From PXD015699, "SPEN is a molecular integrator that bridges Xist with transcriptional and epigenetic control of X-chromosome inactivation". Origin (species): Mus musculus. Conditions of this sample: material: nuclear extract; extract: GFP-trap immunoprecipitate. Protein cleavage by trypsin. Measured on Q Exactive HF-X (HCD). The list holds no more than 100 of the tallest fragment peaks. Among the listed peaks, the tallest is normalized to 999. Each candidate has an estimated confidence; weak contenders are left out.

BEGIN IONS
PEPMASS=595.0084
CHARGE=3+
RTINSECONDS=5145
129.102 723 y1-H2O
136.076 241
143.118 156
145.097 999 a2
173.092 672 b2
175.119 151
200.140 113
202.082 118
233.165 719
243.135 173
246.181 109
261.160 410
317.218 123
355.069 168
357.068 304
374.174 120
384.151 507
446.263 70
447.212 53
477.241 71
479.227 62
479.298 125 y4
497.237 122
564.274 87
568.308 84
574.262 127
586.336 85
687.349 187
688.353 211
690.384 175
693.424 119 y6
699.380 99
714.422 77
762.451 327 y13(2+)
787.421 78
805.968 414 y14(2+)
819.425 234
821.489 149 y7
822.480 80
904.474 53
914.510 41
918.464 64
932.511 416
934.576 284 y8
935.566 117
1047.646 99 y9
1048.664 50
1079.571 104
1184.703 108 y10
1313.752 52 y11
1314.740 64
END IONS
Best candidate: TASPLEHILQTLFGKK
ID confidence: secure, 99%
Theoretical neutral mass: 1782.0040 Da; Mass error: -0.3 ppm; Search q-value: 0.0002; Observed mass: 1782.003 Da; Order not shown by the fragments: T1-A2, P4-L5, T11-L12, F13-K16